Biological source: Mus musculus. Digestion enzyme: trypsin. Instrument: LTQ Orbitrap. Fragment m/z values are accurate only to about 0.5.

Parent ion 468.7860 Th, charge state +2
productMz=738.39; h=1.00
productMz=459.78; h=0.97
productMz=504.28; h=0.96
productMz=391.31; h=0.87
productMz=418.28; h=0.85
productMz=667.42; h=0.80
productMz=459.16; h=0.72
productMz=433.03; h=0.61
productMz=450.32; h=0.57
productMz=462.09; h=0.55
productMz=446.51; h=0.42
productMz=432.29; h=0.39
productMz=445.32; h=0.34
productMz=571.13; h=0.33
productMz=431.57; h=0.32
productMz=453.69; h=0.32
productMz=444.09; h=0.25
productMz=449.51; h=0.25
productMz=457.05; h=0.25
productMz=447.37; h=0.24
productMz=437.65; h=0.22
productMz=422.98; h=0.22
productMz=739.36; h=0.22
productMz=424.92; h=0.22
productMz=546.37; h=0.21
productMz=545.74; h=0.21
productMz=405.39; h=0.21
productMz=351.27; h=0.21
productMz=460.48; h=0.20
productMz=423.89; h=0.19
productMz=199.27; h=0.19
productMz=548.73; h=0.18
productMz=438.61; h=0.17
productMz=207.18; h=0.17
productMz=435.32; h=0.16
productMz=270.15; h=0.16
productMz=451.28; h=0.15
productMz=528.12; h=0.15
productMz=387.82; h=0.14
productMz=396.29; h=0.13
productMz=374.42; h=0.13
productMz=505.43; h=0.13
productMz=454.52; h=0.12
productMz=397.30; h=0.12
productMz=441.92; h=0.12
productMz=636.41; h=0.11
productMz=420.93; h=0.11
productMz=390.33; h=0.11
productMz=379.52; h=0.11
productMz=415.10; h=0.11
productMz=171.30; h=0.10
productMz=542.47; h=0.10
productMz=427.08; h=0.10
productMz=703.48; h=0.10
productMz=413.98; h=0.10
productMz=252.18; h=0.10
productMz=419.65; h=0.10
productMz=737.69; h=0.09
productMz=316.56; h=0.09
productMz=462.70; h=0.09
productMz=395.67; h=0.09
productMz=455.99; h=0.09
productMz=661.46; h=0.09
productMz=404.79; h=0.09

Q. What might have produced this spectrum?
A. TPAYIPIR[Label:13C(6)], probability 99%

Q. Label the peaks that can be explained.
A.
- b2, 199.27
- b3-18, 252.18
- b3, 270.15
- y3, 391.31
- b4-18, 415.10
- y7^2, 418.28
- b4, 433.03
- p-18^2, 459.78
- y4, 504.28
- y4 iso1, 505.43
- b5, 546.37
- y5, 667.42
- y6, 738.39
- y6 iso1, 739.36